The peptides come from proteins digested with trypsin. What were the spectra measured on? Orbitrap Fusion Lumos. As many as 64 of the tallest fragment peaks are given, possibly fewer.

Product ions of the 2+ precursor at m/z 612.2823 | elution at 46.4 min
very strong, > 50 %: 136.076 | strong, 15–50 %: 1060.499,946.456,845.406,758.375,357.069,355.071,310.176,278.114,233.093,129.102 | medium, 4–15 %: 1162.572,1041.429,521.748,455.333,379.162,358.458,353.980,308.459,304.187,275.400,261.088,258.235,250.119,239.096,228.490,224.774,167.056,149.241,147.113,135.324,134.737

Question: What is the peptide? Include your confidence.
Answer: YNTSFSDVYK [near certain, 99%]

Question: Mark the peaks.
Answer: 136.076 = imm(Y); 946.456 = y8; 278.114 = b2; 758.375 = y6; 845.406 = y7; 310.176 = y2; 1060.499 = y9; 129.102 = y1-H2O; 261.088 = b2-NH3; 147.113 = y1; 379.162 = b3; 521.748 = y9-H2O^2; 250.119 = a2

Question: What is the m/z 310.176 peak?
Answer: m/z 310.176 is identified as y2, representing the last 2 residues (YK), charge 1+.

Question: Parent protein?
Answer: FACT complex subunit (PBANKA_1232200, A0A509ANT9), residues 320 to 329.

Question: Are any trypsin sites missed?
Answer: The peptide contains none.